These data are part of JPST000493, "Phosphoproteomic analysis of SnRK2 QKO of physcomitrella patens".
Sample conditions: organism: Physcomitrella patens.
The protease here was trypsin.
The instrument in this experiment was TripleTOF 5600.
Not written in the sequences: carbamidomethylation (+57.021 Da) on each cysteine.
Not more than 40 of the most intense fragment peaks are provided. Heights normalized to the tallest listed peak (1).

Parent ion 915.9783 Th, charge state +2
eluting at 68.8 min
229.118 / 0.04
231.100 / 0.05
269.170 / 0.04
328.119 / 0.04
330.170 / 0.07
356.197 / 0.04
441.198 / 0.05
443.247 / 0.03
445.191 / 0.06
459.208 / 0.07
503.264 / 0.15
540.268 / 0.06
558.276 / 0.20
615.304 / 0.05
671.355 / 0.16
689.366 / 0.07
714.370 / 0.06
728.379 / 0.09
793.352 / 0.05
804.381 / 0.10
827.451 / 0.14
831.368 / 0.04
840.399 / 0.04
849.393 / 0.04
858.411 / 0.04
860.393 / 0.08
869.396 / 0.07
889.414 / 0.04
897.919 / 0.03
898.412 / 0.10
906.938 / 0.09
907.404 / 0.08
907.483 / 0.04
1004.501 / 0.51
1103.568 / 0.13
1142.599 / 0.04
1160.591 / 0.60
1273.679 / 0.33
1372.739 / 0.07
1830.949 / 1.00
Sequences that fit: {"LDTEVIGVSIDSVFSHL": "99%"}
Mods: none
Elemental formula: C82H131N19O28
Explained intensity: 80%
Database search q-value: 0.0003
Termini: one end was not made by the enzyme
Order taken from the database: L1-D2, S9-I10, S12-V13, S15-L17
Explained peaks: 356.20 = y3; 503.26 = y4; 689.37 = y6; 804.38 = y7; 1004.50 = y9; 1103.57 = y10; 1160.59 = y11; 1273.68 = y12; 1372.74 = y13; 229.12 = b2; 330.17 = b3; 459.21 = b4; 558.28 = b5; 671.36 = b6; 728.38 = b7; 827.45 = b8; 1142.60 = b11; 441.20 = b4-H2O; 540.27 = b5-H2O; 1830.95 = precursor; 443.25 = int. TEVI; 445.19 = int. DTEV